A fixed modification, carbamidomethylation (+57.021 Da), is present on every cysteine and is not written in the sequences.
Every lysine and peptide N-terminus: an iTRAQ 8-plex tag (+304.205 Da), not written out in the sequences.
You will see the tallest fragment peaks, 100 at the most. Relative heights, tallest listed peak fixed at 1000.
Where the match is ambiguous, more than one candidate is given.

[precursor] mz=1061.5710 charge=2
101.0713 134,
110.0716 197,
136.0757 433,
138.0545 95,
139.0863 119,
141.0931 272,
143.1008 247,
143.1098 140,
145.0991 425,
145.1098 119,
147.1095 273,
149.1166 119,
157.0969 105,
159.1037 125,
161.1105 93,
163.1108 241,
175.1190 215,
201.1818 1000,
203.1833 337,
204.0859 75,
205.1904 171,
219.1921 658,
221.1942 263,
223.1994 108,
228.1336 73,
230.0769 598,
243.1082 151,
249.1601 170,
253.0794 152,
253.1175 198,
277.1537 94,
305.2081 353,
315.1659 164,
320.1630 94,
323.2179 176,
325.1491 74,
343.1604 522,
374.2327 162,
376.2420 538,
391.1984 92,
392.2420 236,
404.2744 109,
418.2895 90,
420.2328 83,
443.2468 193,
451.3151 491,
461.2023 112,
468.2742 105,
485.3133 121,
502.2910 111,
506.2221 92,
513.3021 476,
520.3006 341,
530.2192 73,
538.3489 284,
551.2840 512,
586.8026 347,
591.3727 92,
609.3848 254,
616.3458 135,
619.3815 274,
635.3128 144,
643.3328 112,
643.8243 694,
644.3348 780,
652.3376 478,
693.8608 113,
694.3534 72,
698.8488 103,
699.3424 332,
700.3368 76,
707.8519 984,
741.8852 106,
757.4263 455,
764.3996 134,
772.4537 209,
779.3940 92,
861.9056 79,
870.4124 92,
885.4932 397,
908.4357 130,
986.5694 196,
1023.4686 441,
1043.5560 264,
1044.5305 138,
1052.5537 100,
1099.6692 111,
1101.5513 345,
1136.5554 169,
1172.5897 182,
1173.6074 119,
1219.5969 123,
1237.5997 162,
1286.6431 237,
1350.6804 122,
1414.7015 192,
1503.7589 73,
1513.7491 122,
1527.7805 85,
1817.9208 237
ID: SQVCEDITLYASK - 0.99
Theoretical neutral mass: 2121.1237 Da | Precursor mass error: +1.8 ppm | Share of listed intensity explained: 19% | Bond coverage: 12 of 12 | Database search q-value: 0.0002 | Protein's organism: Penaeus vannamei | Neutral mass: 2121.127 Da
Ions assigned:
  451.3151 y1
  538.3489 y2
  609.3848 y3
  772.4537 y4
  986.5694 y6
  1099.6692 y7
  1503.7589 y10
  392.2420 b1
  520.3006 b2
  779.3940 b4
  908.4357 b5
  1023.4686 b6
  1136.5554 b7
  1237.5997 b8
  1350.6804 b9
  1513.7491 b10
  502.2910 b2-H2O
  1219.5969 b8-H2O
  591.3727 a3
  1052.5537 parent-H2O++
  101.0713 Q immonium
  136.0757 Y immonium

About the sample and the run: The sample was obtained from Penaeus vannamei. The sample: material: hepatopancreas; treatment: white spot syndrome virus infection; time: 12 h post infection. Digested with trypsin. Data acquired on Q Exactive HF.